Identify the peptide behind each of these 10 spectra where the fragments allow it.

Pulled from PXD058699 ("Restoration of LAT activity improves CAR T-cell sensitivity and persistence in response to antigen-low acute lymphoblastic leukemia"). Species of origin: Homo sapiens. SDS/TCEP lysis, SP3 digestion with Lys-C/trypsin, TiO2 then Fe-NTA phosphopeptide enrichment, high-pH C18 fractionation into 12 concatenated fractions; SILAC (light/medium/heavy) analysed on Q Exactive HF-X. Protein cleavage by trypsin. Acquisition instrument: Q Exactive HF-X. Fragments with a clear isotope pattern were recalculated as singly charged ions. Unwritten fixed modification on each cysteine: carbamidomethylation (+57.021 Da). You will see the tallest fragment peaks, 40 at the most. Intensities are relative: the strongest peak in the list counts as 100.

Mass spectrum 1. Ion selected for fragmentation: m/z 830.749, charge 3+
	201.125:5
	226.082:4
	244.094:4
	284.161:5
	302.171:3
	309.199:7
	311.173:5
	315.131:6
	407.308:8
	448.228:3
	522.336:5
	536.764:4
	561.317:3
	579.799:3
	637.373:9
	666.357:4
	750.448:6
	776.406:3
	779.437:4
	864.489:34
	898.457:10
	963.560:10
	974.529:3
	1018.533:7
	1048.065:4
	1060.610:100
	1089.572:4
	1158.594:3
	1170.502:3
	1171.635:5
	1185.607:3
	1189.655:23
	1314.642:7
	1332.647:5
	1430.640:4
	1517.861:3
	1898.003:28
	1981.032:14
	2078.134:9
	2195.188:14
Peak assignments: 244.094 -> b3-H3PO4 | 311.173 -> int PNV | 315.131 -> b4-H3PO4 | 407.308 -> y3 | 448.228 -> int PNVH | 522.336 -> y4 | 561.317 -> int PNVHI | 750.448 -> y6 | 864.489 -> y7 | 963.560 -> y8 | 1060.610 -> y9 | 1158.594 -> y20++ | 1170.502 -> b11-H2O | 1171.635 -> y10-H2O | 1189.655 -> y10 | 1332.647 -> b13-H3PO4 | 1430.640 -> b13 | 2078.134 -> y18
ID: SSS[Phospho]APNVHINTIEPVNIDDLIR[Label:13C(6)]
Reliability: likely, 70%
Also possible: S[Phospho]SSAPNVHINTIEPVNIDDLIR[Label:13C(6)] (long shot, 10%); SS[Phospho]SAPNVHINTIEPVNIDDLIR[Label:13C(6)] (long shot, 10%)
Too few site-determining ions to place the modification firmly.
Protein's organism: Homo sapiens
Observed mass: 2489.225 Da

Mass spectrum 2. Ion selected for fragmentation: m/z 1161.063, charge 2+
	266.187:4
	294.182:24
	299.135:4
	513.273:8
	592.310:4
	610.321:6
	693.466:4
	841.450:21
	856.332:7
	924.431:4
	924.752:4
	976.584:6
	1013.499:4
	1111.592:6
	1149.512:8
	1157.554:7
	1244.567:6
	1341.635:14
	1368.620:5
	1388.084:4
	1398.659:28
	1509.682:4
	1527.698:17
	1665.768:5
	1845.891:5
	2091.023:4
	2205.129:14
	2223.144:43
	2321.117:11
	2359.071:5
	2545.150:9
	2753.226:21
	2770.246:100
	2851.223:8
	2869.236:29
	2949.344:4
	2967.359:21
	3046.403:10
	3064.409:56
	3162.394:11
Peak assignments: 693.466 -> y6 | 976.584 -> y9 | 2091.023 -> y19-H3PO4 | 2321.117 -> prec
ID: K[Label:2H(4)]PES[Phospho]PYGNLCDAPDSPR[Label:13C(6)]PVK[Label:2H(4)]
Reliability: toss-up, 60%
Also possible: REAVGNGRQATHYYHSEAFK (long shot, 10%)
More than one peptide fits the precursor and some of the fragments.
Observed mass: 2320.111 Da

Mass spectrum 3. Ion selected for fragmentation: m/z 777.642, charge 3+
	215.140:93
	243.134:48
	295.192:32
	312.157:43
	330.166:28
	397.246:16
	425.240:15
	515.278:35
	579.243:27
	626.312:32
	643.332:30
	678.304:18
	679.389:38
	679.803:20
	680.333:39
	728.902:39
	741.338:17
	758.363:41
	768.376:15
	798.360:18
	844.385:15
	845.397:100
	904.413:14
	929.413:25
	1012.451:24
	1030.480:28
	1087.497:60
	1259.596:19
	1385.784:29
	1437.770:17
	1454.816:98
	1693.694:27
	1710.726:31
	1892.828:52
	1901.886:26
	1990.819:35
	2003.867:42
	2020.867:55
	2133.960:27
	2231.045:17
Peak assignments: 215.140 -> a2 | 243.134 -> b2 | 295.192 -> y3 | 312.157 -> b3-H3PO4 | 425.240 -> b4-H3PO4 | 515.278 -> y5 | 626.312 -> y6-NH3 | 643.332 -> y6 | 741.338 -> y7-NH3 | 758.363 -> y7 | 798.360 -> y16-H3PO4++ | 845.397 -> y8 | 1012.451 -> y10-H2O | 1030.480 -> y10 | 1087.497 -> y11 | 1693.694 -> y16 | 1710.726 -> y17-H3PO4 | 1990.819 -> y19-H3PO4
ID: LES[Phospho]IDNHS[Phospho]STGGQSDQGYGSK[Label:2H(4)]
Reliability: toss-up, 40%
Also possible: LES[Phospho]IDNHSS[Phospho]TGGQSDQGYGSK[Label:2H(4)] (long shot, 25%); LESIDNHS[Phospho]S[Phospho]TGGQSDQGYGSK[Label:2H(4)] (long shot, 15%); LES[Phospho]IDNHSST[Phospho]GGQSDQGYGSK[Label:2H(4)] (long shot, 10%)
Too few site-determining ions to place the modification firmly.
Protein's organism: Homo sapiens
Observed mass: 2329.904 Da

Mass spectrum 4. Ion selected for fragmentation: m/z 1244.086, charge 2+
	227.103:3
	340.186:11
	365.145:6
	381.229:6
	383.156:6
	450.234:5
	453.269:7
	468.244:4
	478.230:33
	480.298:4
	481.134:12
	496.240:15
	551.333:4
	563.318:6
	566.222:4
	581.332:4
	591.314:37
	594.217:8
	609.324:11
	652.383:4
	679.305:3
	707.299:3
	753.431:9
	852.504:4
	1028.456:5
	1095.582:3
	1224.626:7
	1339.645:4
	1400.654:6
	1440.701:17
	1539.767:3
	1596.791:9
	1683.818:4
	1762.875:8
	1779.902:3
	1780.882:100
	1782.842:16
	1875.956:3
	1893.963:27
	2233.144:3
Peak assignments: 227.103 -> int PE | 340.186 -> int PEL | 381.229 -> y3 | 383.156 -> b4-H3PO4 | 453.269 -> int PELL | 480.298 -> y4 | 481.134 -> b4 | 496.240 -> b5-H3PO4 | 551.333 -> y5 | 566.222 -> a5 | 594.217 -> b5 | 609.324 -> b6-H3PO4 | 652.383 -> y6 | 679.305 -> a6 | 707.299 -> b6 | 753.431 -> y7 | 852.504 -> y8 | 1095.582 -> y10 | 1224.626 -> y11 | 1339.645 -> y12 | 1440.701 -> y13 | 1539.767 -> y14 | 1596.791 -> y15 | 1683.818 -> y16 | 1762.875 -> y17-H2O | 1780.882 -> y17 | 1875.956 -> y18-H2O | 1893.963 -> y18 | 2233.144 -> y21
ID: SS[Phospho]PELLPSGVTDENEVTTAVTEK[Label:2H(4)]
Reliability: likely, 65%
Also possible: S[Phospho]SPELLPSGVTDENEVTTAVTEK[Label:2H(4)] (long shot, 35%)
Too few site-determining ions to place the modification firmly.
Protein's organism: Homo sapiens
Observed mass: 2486.157 Da

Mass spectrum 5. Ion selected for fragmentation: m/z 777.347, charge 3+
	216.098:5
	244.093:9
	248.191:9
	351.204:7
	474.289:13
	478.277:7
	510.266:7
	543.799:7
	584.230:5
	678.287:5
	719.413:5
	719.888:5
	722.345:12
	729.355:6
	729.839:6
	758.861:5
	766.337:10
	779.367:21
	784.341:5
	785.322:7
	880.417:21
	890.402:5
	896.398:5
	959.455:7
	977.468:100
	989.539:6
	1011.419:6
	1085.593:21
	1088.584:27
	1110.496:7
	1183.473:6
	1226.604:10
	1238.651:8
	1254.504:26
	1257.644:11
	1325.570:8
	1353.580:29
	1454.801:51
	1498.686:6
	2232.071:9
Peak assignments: 216.098 -> a2 | 244.093 -> b2 | 510.266 -> y4 | 722.345 -> y6 | 779.367 -> y7 | 785.322 -> b7 | 880.417 -> y8 | 959.455 -> y9-H2O | 977.468 -> y9 | 1183.473 -> b11 | 1254.504 -> b12 | 1325.570 -> a13 | 1353.580 -> b13
ID: NEDFAAHPGEDAVPTGPDCQAK[Label:2H(4)]
Reliability: very likely, 90%
Protein's organism: Homo sapiens
Observed mass: 2329.019 Da

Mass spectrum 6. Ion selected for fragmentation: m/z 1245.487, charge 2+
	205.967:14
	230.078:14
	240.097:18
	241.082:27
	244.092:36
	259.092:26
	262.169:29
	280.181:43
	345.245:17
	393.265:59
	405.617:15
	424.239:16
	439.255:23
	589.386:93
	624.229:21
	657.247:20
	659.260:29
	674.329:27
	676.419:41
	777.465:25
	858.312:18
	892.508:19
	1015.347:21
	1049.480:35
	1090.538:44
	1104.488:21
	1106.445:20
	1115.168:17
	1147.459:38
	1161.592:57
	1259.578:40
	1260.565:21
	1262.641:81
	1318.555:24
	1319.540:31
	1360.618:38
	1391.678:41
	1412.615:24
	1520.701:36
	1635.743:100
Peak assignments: 230.078 -> int ND | 241.082 -> int EE-H2O | 244.092 -> b3-H2O | 259.092 -> int EE | 262.169 -> y2-H2O | 280.181 -> y2 | 393.265 -> y3 | 439.255 -> int PVLE | 589.386 -> y5 | 659.260 -> b7-H3PO4 | 676.419 -> y6 | 777.465 -> y7 | 1161.592 -> y11-H3PO4 | 1259.578 -> y11 | 1262.641 -> y12-H3PO4 | 1360.618 -> y12 | 1391.678 -> y13-H3PO4 | 1635.743 -> y15-H3PO4
ID: SSSNDS[Phospho]VDEETAES[Phospho]DTSPVLEK[Label:2H(4)]
Reliability: toss-up, 40%
Also possible: SSS[Phospho]NDSVDEETAES[Phospho]DTSPVLEK[Label:2H(4)] (long shot, 25%); SS[Phospho]SNDSVDEETAES[Phospho]DTSPVLEK[Label:2H(4)] (long shot, 25%); S[Phospho]SSNDSVDEETAES[Phospho]DTSPVLEK[Label:2H(4)] (long shot, 5%)
Too few site-determining ions to place the modification firmly.
Protein's organism: Homo sapiens
Observed mass: 2488.959 Da

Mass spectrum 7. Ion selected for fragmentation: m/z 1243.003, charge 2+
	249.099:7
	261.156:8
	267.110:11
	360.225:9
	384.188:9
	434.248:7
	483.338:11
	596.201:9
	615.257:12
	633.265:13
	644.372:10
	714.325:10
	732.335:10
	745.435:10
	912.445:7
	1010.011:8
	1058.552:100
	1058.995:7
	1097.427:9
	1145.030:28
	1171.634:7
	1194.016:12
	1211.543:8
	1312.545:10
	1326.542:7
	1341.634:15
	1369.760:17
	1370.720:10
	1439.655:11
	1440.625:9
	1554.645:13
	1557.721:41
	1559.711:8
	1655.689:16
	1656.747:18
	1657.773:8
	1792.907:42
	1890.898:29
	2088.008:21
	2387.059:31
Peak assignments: 384.188 -> b5-H2O | 483.338 -> y4 | 615.257 -> b7-H2O | 633.265 -> b7 | 714.325 -> b8-H2O | 732.335 -> b8 | 745.435 -> y6 | 1194.016 -> prec-H3PO4++ | 1326.542 -> y11-H3PO4 | 1554.645 -> y13-H3PO4 | 1655.689 -> y14-H3PO4
ID: TSAAACAVTDLS[Phospho]DDS[Phospho]DFDEK[Label:2H(4)]AK[Label:2H(4)]
Reliability: very likely, 85%
Protein's organism: Homo sapiens
Observed mass: 2483.991 Da

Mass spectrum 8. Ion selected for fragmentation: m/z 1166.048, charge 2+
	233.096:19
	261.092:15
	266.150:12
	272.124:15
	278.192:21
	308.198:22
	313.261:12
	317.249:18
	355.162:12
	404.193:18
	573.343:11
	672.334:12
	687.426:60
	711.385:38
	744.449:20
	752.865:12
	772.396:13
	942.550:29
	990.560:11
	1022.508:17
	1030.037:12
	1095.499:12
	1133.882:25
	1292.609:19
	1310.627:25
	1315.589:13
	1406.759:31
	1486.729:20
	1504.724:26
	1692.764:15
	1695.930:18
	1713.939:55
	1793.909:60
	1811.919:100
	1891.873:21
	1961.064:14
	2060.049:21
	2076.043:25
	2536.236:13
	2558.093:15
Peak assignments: 266.150 -> int PPA | 278.192 -> y2 | 308.198 -> int PPL | 573.343 -> y5-NH3 | 687.426 -> y6 | 752.865 -> y15++ | 942.550 -> y9 | 1030.037 -> y21-H2O++ | 1292.609 -> y13-H2O | 1310.627 -> y13 | 1406.759 -> y15-H3PO4 | 1486.729 -> y15-H2O | 1504.724 -> y15 | 1713.939 -> y18-H3PO4 | 1793.909 -> y18-H2O | 1811.919 -> y18 | 2060.049 -> y21-NH3
ID: SS[Phospho]PPAPPLPPGSGS[Phospho]PGTPQALPR[Label:13C(6)]
Reliability: toss-up, 45%
Also possible: S[Phospho]SPPAPPLPPGSGS[Phospho]PGTPQALPR[Label:13C(6)] (long shot, 25%); SS[Phospho]PPAPPLPPGSGSPGT[Phospho]PQALPR[Label:13C(6)] (long shot, 5%)
Too few site-determining ions to place the modification firmly.
Observed mass: 2330.081 Da

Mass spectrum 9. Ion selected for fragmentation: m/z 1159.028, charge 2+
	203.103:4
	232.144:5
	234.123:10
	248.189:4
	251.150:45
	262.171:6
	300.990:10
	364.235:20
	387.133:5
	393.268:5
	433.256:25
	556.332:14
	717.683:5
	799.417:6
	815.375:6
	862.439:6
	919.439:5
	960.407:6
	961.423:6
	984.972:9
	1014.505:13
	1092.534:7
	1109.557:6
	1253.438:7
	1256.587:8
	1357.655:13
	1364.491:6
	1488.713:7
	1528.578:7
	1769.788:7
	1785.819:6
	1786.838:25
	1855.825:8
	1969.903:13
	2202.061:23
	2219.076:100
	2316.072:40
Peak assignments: 251.150 -> b2 | 262.171 -> y2-H2O | 364.235 -> b3 | 393.268 -> y3 | 433.256 -> b4-H3PO4 | 556.332 -> y4 | 799.417 -> y6 | 862.439 -> b8-H3PO4 | 960.407 -> b8 | 984.972 -> y17-H3PO4++ | 1014.505 -> y8 | 1256.587 -> y10 | 1357.655 -> y11 | 1488.713 -> y12 | 1769.788 -> y15-NH3 | 1786.838 -> y15 | 1855.825 -> y16-H3PO4
ID: LHIS[Phospho]PSNMTNQNTNEYLEK[Label:2H(4)]
Reliability: near certain, 98%
Protein's organism: Homo sapiens
Observed mass: 2316.041 Da

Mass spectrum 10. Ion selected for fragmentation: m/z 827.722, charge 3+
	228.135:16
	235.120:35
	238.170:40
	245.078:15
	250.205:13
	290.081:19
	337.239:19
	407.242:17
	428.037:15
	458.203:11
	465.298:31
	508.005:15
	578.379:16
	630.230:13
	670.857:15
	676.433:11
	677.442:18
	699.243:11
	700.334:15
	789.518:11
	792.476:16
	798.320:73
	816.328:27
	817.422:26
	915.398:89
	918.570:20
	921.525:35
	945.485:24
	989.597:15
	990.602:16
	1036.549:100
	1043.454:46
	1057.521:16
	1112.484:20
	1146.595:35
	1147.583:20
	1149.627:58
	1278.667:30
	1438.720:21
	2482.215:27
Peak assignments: 228.135 -> int VQ | 235.120 -> b2 | 238.170 -> y2 | 245.078 -> int DE | 290.081 -> int CE | 337.239 -> y3 | 458.203 -> b8++ | 465.298 -> y4 | 578.379 -> y5 | 630.230 -> b5 | 677.442 -> y6 | 699.243 -> b6-H2O | 792.476 -> y7 | 798.320 -> b7-H2O | 816.328 -> b7 | 817.422 -> b8-H3PO4 | 915.398 -> b8 | 921.525 -> y8 | 945.485 -> b9-H3PO4 | 1036.549 -> y9 | 1043.454 -> b9 | 1149.627 -> y10 | 1278.667 -> y11 | 1438.720 -> y12
ID: HPS[Phospho]VESVVQCEIDEDVIQVSK[Label:2H(4)]
Reliability: near certain, 98%
Protein's organism: Homo sapiens
Observed mass: 2480.144 Da